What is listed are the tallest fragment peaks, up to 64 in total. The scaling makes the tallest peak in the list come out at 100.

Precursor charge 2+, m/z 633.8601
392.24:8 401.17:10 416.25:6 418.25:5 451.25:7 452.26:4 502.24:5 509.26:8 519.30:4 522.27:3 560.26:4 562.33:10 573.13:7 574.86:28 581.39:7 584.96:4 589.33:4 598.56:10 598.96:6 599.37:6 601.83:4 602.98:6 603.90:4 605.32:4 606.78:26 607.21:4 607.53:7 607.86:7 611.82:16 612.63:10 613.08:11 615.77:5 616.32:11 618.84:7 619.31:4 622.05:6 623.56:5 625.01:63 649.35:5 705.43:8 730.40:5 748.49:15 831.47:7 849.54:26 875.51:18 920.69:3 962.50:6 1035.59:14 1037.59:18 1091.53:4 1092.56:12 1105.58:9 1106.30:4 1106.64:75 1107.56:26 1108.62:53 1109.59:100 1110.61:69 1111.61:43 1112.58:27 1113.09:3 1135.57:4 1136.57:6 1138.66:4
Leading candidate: (tmtpro)-SGLSVTWGR - 0.99
Mods: a TMTpro tag on the N-terminus
Molecular formula: C50[13C]7H92N14[15N]2O16
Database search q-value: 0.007
Source protein: N-acyl-L-amino acid amidohydrolase (KY5_5016, A0A291QEX7)
Peaks accounted for:
  418.25 y3 +WGR
  519.30 y4 +T
  705.43 y6 +SV
  875.51 y8 +GL
  392.24 b1 +(tmtpro)-S
  562.33 b3 +GL
  649.35 b4 +S
  748.49 b5 +V
  849.54 b6 +T
  1035.59 b7 +W
  1092.56 b8 +G
  502.24 y4-NH3
  730.40 b5-H2O
  831.47 b6-H2O
  625.01 parent-H2O(2+)

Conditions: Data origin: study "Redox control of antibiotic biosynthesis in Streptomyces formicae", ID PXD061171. The sample under study is from Streptomyces formicae. Conditions of this sample: material: whole-cell biomass; medium: SFM agar; time: 5 days growth. Digestion was done with trypsin. The instrument was Orbitrap Eclipse, and the fragmentation method was CID. The fragment scans are low resolution (about ±0.5 m/z).